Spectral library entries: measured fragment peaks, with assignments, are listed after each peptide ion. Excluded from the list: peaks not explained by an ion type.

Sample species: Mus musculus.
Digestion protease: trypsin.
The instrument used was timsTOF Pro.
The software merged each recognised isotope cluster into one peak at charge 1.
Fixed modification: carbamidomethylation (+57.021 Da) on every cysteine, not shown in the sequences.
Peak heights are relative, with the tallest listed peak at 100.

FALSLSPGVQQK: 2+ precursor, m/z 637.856
    mz 258.149 intensity 6 [y2-NH3]
    mz 288.153 intensity 6 [internal SLS]
    mz 372.205 intensity 15 [y7^2+]
    mz 403.231 intensity 24 [y3]
    mz 419.224 intensity 12 [b4]
    mz 502.291 intensity 9 [y4]
    mz 559.314 intensity 12 [y5]
    mz 619.344 intensity 11 [b6]
    mz 656.370 intensity 100 [y6]
    mz 726.383 intensity 7 [y7-NH3]
    mz 743.402 intensity 77 [y7]
    mz 838.474 intensity 7 [y8-H2O]
    mz 856.488 intensity 52 [y8]
    mz 943.509 intensity 48 [y9]
    mz 1056.585 intensity 24 [y10]
Match confidence: 99%

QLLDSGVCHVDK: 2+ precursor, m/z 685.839
    mz 337.217 intensity 40 [b3-H2O]
    mz 355.235 intensity 11 [b3]
    mz 361.207 intensity 11 [y3]
    mz 404.157 intensity 12 [internal SGVC]
    mz 452.252 intensity 11 [b4-H2O]
    mz 496.727 intensity 33 [b9-H2O^2+]
    mz 565.272 intensity 34 [y10^2+]
    mz 603.776 intensity 26 [b11-H2O^2+]
    mz 641.280 intensity 16 [y5-NH3]
    mz 658.297 intensity 34 [y5]
    mz 814.394 intensity 100 [y7]
    mz 856.402 intensity 15 [b8-NH3]
    mz 901.419 intensity 73 [y8]
    mz 998.425 intensity 17 [y9-H2O]
    mz 1016.456 intensity 95 [y9]
    mz 1129.529 intensity 56 [y10]
Match confidence: 99%

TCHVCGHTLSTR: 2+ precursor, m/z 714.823
    mz 363.191 intensity 1 [y3]
    mz 399.138 intensity 13 [b3]
    mz 498.210 intensity 6 [b4]
    mz 515.754 intensity 3 [y9^2+]
    mz 577.329 intensity 3 [y5]
    mz 658.234 intensity 3 [b5]
    mz 705.826 intensity 7 [precursor-H2O^2+]
    mz 706.312 intensity 4 [precursor-NH3^2+]
    mz 771.407 intensity 13 [y7]
    mz 852.331 intensity 2 [b7]
    mz 931.437 intensity 34 [y8]
    mz 1030.504 intensity 15 [y9]
    mz 1167.562 intensity 35 [y10]
    mz 1310.575 intensity 3 [y11-NH3]
    mz 1327.589 intensity 8 [y11]
    mz 1428.638 intensity 100 [precursor]
Match confidence: 99%